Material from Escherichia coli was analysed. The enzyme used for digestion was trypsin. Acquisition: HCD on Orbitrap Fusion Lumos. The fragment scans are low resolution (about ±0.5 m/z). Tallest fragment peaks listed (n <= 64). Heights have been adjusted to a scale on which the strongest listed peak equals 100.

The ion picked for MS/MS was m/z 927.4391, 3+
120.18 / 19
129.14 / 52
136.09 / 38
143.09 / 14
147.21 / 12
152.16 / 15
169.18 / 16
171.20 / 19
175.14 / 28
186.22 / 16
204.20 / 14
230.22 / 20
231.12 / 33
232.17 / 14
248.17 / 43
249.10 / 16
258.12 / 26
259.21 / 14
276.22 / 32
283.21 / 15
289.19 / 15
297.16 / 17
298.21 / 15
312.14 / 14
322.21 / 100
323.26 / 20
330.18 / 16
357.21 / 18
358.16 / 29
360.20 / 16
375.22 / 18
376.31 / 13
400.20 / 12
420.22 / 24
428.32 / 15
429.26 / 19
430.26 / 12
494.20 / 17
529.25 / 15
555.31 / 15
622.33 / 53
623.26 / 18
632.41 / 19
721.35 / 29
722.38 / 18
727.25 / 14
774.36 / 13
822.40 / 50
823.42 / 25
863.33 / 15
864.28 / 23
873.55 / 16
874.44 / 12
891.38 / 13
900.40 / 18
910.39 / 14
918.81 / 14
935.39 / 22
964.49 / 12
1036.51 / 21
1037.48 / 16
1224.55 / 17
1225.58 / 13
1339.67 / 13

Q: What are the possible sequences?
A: QFVAC[Carbamidomethyl]QM[Oxidation]TPAKYDSTTLTVGAGDFR [very high]

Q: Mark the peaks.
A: 322.21: y2, 622.33: y6, 822.40: y8, 248.17: a2, 136.09: imm Y, 276.22: b2, 358.16: b3-NH3, 721.35: y7, 175.14: y1, 258.12: b2-H2O, 823.42: y8 isotope, 420.22: y3-NH3, 935.39: y9, 1036.51: y10, 429.26: b4-NH3, 120.18: imm F, 623.26: y6 isotope, 375.22: b3, 357.21: b3-H2O, 722.38: y7 isotope, 1224.55: y12, 494.20: y4, 1037.48: y10 isotope, 863.33: b7-H2O, 428.32: b4-H2O, 283.21: y5++, 1339.67: y13, 1225.58: y12 isotope, 964.49: b8-H2O

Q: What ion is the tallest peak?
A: It is y2 at m/z 322.21: the last 2 residues (FR), charge 1+.